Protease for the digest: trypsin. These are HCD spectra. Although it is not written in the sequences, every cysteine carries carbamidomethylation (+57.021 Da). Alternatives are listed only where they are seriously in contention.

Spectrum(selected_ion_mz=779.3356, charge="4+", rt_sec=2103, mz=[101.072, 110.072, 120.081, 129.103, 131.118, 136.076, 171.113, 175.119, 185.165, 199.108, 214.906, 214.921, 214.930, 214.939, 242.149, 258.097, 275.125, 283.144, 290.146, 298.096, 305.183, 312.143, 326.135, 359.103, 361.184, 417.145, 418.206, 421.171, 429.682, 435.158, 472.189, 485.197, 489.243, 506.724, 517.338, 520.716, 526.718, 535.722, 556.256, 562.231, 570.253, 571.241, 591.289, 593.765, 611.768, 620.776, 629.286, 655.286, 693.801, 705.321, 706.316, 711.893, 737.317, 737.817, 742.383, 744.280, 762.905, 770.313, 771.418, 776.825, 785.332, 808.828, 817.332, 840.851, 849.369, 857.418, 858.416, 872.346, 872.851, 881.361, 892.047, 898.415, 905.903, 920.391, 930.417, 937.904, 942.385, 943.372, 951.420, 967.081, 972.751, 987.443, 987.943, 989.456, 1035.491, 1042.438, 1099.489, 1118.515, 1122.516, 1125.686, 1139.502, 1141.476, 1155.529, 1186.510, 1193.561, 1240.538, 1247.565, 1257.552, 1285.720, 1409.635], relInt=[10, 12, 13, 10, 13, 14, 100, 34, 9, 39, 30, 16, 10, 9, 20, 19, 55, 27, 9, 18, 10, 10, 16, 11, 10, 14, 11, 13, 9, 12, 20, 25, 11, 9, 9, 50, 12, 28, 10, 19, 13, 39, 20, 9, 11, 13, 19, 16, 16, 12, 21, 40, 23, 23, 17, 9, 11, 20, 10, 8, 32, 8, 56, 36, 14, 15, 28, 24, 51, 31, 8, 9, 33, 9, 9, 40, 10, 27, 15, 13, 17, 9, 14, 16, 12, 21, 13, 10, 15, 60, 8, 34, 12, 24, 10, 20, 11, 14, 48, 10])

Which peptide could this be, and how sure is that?
TPPFSHCDQAVLQCSEASSNKDM[Oxidation]FADR [99%]

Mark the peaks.
a2 (171.11) | y14++ (817.33) | y15-NH3++ (872.85) | y16++ (937.90) | b10++ (571.24) | b2 (199.11) | y1 (175.12) | b10 (1141.48) | y16-CH4SO++ (905.90) | y14-CH4SO++ (785.33) | y15++ (881.36) | b9++ (535.72) | y10 (1186.51) | y15-H2O++ (872.35) | y13++ iso1 (737.82) | y13++ (737.32) | y6-CH4SO (706.32) | y5-CH4SO (591.29) | b11 (1240.54) | int(LQ) (242.15) | y6 (770.31) | b10-H2O++ (562.23) | y11++ (629.29) | int(HC) (298.10) | y25+++ (972.75) | y5 (655.29) | y12++ (693.80) | y10-CH4SO (1122.52) | y11 (1257.55) | y15-CH4SO++ (849.37) | y17++ iso1 (987.94) | y9 (1099.49) | F immonium (120.08) | b11++ (620.78) | y13-CH4SO++ (705.32) | H immonium (110.07) | y9-CH4SO (1035.49) | b9-H2O++ (526.72) | b11-H2O++ (611.77) | y11-CH4SO (1193.56) | Q immonium (101.07) | y3 (361.18) | b8 (942.39) | y13-CH4SO (1409.64) | int(PFSHCD) (744.28) | y17++ (987.44) | y2 (290.15) | y8++ (506.72) | b16-H2O++ (920.39) | y7 (898.42) | y10++ (593.77) | y14-NH3++ (808.83)

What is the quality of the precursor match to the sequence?
-4.6 ppm, based on a calculated m/z of 779.3392.

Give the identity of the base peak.
The peak at m/z 171.113 is the ion a2, which here means the first 2 residues (TP), charge 1+, minus CO.